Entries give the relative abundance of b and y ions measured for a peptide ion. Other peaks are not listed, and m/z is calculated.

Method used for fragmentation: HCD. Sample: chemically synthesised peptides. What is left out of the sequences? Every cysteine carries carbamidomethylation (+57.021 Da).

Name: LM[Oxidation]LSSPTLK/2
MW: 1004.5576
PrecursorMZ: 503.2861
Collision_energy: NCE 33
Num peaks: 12
147.113 37 y(1)
260.197 11 y(2)
261.127 61 b(2)
374.211 8 b(3)
446.744 21 y(8)(2+)
458.297 21 y(4)
461.243 2 b(4)
545.329 15 y(5)
548.275 2 b(5)
632.361 52 y(6)
745.445 100 y(7)
892.481 13 y(8)

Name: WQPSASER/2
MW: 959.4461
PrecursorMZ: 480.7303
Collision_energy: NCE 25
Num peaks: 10
175.119 1 y(1)
304.162 1 y(2)
315.145 25 b(2)
323.661 7 y(6)(2+)
387.691 1 y(7)(2+)
391.194 1 y(3)
462.231 1 y(4)
549.263 1 y(5)
646.315 100 y(6)
774.374 1 y(7)

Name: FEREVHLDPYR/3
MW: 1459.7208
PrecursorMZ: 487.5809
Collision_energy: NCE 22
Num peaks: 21
175.119 3 y(1)
218.121 2 y(3)(2+)
277.118 1 b(2)
331.169 1 b(5)(2+)
332.177 2 y(5)(2+)
399.698 66 b(6)(2+)
400.706 15 y(6)(2+)
435.235 67 y(3)
450.240 41 y(7)(2+)
456.240 28 b(7)(2+)
513.754 100 b(8)(2+)
514.762 8 y(8)(2+)
550.262 28 y(4)
562.262 26 b(4)
592.812 1 y(9)(2+)
643.812 3 b(10)(2+)
657.333 1 y(10)(2+)
661.330 8 b(5)
663.346 27 y(5)
798.389 8 b(6)
800.405 1 y(6)

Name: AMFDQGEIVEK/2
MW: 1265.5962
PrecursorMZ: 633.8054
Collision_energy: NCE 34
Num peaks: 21
147.113 37 y(1)
203.085 88 b(2)
276.155 53 y(2)
350.153 6 b(3)
375.224 78 y(3)
401.719 2 y(7)(2+)
459.232 1 y(8)(2+)
465.180 5 b(4)
488.308 53 y(4)
532.767 4 y(9)(2+)
593.239 1 b(5)
598.287 1 y(10)(2+)
617.350 15 y(5)
650.260 1 b(6)
674.372 92 y(6)
779.303 2 b(7)
802.430 53 y(7)
892.387 2 b(8)
917.457 100 y(8)
1064.526 83 y(9)
1195.566 2 y(10)

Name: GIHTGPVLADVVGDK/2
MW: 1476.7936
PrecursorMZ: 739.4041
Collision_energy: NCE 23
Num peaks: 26
147.113 10 y(1)
171.113 3 b(2)
262.140 3 y(2)
308.172 53 b(3)
319.161 17 y(3)
409.219 41 b(4)
418.230 9 y(4)
466.241 25 b(5)
481.259 3 b(10)(2+)
517.298 12 y(5)
585.822 2 y(12)(2+)
632.325 5 y(6)
654.351 100 y(13)(2+)
662.362 4 b(7)
666.351 4 b(14)(2+)
703.362 12 y(7)
710.893 5 y(14)(2+)
775.446 4 b(8)
816.446 7 y(8)
961.510 6 b(10)
1012.567 29 y(10)
1060.579 4 b(11)
1069.589 39 y(11)
1159.647 7 b(12)
1170.636 37 y(12)
1331.695 3 b(14)

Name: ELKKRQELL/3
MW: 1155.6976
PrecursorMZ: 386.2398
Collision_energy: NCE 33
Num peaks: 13
132.102 100 y(1)
243.134 4 b(2)
245.186 7 y(2)
374.229 5 y(3)
392.245 33 b(6)(2+)
393.745 2 y(6)(2+)
456.767 16 b(7)(2+)
457.793 13 y(7)(2+)
513.309 12 b(8)(2+)
658.388 3 y(5)
783.484 24 b(6)
786.483 7 y(6)
912.526 3 b(7)

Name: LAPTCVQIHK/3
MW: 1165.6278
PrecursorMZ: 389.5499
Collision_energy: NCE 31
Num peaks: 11
147.113 75 y(1)
185.128 69 b(2)
284.172 70 y(2)
392.710 9 y(6)(2+)
397.256 25 y(3)
443.234 34 y(7)(2+)
491.761 100 y(8)(2+)
525.314 34 y(4)
624.383 48 y(5)
784.413 71 y(6)
885.461 98 y(7)

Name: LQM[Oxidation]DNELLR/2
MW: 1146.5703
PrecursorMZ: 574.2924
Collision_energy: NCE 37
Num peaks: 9
175.119 73 y(1)
242.150 55 b(2)
288.203 44 y(2)
401.287 42 y(3)
530.330 27 y(4)
644.373 85 y(5)
759.400 100 y(6)
906.435 65 y(7)
1034.494 6 y(8)